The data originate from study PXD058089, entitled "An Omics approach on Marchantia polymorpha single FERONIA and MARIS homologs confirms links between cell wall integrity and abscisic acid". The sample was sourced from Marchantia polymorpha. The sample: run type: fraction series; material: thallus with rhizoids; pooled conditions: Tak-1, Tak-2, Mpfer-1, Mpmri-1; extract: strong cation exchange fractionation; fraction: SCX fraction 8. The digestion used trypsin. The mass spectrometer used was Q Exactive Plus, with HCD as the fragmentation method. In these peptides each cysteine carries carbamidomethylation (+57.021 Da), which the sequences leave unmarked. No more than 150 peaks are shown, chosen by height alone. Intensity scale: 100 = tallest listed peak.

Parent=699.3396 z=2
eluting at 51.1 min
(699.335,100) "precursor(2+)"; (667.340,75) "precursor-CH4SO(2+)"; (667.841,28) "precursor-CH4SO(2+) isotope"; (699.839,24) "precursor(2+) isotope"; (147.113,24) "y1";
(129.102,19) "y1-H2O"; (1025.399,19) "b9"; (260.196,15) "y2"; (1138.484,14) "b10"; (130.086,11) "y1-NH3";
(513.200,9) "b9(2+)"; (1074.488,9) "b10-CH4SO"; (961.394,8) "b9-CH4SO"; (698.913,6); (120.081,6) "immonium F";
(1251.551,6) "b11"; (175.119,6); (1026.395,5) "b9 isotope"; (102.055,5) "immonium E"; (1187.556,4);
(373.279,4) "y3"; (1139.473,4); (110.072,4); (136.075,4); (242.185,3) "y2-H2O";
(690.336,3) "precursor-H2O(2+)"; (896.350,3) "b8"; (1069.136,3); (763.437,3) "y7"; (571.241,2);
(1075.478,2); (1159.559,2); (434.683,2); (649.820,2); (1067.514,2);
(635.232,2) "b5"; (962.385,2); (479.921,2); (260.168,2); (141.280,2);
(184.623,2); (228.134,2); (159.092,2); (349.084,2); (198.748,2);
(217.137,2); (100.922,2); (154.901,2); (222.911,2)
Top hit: SM[+15.9949]REDGGFEIIK (confidence 0.90)
Elemental formula: C59H96N16O21S | Calculated mass: 1396.6657 Da | Matched intensity: 85% | Backbone bonds with an ion: 5 of 11 | Neutral mass: 1396.665 Da | Residues whose order the peaks leave open: S1-D5, G6-F8